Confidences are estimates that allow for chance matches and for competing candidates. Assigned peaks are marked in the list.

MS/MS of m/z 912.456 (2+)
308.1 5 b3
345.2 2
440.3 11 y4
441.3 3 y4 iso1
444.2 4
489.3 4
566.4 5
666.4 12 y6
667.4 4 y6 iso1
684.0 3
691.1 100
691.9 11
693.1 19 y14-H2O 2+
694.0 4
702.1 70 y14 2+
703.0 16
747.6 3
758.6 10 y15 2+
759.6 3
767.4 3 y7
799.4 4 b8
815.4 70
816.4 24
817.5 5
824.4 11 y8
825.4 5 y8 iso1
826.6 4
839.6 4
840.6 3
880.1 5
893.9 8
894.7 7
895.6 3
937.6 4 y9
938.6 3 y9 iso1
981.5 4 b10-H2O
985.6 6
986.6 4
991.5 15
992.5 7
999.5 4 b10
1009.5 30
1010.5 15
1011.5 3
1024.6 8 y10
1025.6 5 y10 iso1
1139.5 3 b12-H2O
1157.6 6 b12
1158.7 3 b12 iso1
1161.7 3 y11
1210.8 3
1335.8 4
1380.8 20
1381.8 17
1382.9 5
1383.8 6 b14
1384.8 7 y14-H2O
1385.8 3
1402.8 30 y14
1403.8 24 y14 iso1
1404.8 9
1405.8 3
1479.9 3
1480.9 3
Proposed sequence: SGYIPSGHSLGTPEPAPR selected as M+1 (prob. 90%)
PTMs: none | Molecular formula: C80H123N23O26 | Share of listed intensity explained: 38% | Bonds covered: 9 of 17 | Protein match: Tensin-1 (TNS1, Q9HBL0) | Position in protein: 889-906 | Measured neutral mass: 1822.897 Da (M+1 peak) | Residues the ladder does not order: S1-Y3, P5-G7, P13-E14, P15-R18

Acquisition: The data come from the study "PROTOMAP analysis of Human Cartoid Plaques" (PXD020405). Sample from Homo sapiens. Experimental condition: material: carotid atherosclerotic plaque tissue; clinical group: carotid atherosclerosis; method: SDS-PAGE in-gel tryptic digest, label-free LC-MS/MS; fraction: gel band 2. The protease here was trypsin. Fragmentation mode: CID. Fragments were measured at unit resolution, so match them within 0.5 m/z.